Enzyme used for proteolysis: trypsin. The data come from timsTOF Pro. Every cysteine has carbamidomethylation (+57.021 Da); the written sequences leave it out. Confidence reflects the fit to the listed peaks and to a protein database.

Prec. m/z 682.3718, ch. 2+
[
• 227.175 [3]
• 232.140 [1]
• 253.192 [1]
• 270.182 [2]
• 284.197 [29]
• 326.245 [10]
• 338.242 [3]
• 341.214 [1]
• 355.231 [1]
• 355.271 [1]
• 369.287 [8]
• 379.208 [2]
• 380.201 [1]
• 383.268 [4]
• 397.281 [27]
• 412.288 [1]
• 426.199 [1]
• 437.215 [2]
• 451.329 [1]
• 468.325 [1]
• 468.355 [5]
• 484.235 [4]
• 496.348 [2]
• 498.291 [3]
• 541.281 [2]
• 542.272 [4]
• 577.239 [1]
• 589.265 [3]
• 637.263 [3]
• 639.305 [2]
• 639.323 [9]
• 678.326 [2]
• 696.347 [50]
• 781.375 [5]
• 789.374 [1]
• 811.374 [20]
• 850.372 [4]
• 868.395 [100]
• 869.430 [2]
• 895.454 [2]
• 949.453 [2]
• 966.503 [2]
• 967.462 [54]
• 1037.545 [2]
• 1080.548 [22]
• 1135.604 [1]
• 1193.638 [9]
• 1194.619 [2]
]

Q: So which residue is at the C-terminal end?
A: Arginine, i.e. R.

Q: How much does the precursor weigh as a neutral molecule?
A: 1362.729 Da; that is (m/z − 1.00728) times 2.

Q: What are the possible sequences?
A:
1. AVLLVGDGPYFGR, 0.99

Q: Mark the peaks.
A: 227.175 [int LL], 232.140 [y2], 270.182 [int LVG], 284.197 [b3], 326.245 [int VLL], 369.287 [a4], 379.208 [y3], 383.268 [int LLVG], 397.281 [b4], 468.355 [a5], 484.235 [y9++], 496.348 [b5], 542.272 [y4], 639.323 [y5], 696.347 [y6], 811.374 [y7], 868.395 [y8], 949.453 [y9-H2O], 967.462 [y9], 1080.548 [y10], 1193.638 [y11]

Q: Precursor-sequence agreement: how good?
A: A theoretical m/z of 682.3721 puts the error at -0.4 ppm.

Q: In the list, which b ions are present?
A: b3, b4 and b5.